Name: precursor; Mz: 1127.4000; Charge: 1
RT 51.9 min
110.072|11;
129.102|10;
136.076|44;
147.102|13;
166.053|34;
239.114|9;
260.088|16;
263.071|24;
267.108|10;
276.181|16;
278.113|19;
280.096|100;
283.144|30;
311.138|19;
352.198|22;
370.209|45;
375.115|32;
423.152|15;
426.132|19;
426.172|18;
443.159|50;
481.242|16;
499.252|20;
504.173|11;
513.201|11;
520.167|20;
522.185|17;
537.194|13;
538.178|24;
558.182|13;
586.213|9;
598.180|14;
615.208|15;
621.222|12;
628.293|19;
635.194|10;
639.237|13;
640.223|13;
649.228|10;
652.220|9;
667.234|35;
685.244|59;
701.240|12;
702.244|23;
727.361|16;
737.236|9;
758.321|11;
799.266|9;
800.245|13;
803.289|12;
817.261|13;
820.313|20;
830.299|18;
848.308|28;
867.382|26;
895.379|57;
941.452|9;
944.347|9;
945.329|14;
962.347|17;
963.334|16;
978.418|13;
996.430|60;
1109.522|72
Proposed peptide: YFDSGDYNM[Oxidation]
How sure: 99%
Other candidates: n/a
PTMs: oxidation on M9 | Formula: C49H62N10O19S | Intensity explained: 49% | Backbone bonds with an ion: 7 of 8 | Precursor neutral mass: 1126.393 Da
Peaks accounted for: immonium Y at 136.076, y1 at 166.053, internal DSG at 260.088, internal YN at 278.113, y2 at 280.096, a2 at 283.144, b2 at 311.138, internal DSGD at 375.115, internal SGDY at 423.152, b3 at 426.172, y3 at 443.159, b4 at 513.201, y4 at 558.182, y5-NH3 at 598.180, y5 at 615.208, b6-H2O at 667.234, b6 at 685.244, y6 at 702.244, y7-H2O at 799.266, y7-NH3 at 800.245, y7 at 817.261, a7 at 820.313, b7-H2O at 830.299, b7 at 848.308, b8-H2O at 944.347, b8-NH3 at 945.329, b8 at 962.347

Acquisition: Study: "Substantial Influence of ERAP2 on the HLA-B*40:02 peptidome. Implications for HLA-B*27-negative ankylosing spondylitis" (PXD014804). The sample is from Homo sapiens. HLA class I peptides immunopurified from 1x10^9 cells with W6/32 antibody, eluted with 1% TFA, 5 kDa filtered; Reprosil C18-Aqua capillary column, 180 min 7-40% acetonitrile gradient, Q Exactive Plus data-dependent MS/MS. Conditions of this sample: strain: HMy2.C1R transfected with HLA-B*40:02; material: B lymphoblastoid cells; extract: HLA class I-bound peptides (W6/32 immunoaffinity, acid elution). Digestion: none; peptides measured without protease treatment. The method of fragmentation was HCD.